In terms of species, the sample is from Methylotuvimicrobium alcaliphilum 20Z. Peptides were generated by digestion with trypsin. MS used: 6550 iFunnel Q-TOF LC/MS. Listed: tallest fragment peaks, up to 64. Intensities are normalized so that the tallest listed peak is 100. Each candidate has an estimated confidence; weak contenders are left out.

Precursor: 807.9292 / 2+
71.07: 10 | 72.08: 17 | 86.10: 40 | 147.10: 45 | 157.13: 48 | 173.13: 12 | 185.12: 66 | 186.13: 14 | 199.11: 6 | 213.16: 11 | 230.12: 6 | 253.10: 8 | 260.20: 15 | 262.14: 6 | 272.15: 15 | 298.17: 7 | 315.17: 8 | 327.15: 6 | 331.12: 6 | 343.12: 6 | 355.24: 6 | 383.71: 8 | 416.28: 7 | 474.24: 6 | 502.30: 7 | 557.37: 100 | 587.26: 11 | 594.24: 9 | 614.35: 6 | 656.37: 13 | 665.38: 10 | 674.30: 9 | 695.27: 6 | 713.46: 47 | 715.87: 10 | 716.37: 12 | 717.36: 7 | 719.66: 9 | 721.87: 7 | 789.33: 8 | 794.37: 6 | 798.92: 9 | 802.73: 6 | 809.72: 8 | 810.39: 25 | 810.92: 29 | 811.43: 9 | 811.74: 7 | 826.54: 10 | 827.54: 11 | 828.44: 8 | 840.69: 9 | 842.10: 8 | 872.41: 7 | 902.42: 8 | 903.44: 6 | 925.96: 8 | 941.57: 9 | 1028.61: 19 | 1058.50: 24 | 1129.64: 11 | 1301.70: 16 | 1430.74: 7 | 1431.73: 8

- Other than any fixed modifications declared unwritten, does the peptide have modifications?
  Modifications to report: none.

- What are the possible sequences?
  ALEGDTSDIGVPSILK
Confidence: very strong, 99%

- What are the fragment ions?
  immonium V = 72.08 | immonium L/I = 86.10 | y2 = 260.20 | y5 = 557.37 | b6 = 587.26 | b7 = 674.30 | y7 = 713.46 | y14²⁺ = 715.87 | y14²⁺ 13C = 716.37 | b8 = 789.33 | precursor-H2O²⁺ = 798.92 | y8 = 826.54 | y8 13C = 827.54 | b9 = 902.42 | y9 = 941.57 | y10 = 1028.61 | b11 = 1058.50 | y11 = 1129.64 | y13 = 1301.70 | y14 = 1430.74

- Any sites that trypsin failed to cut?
  None.

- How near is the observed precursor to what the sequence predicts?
  Expected m/z 807.9329; deviation -4.6 ppm.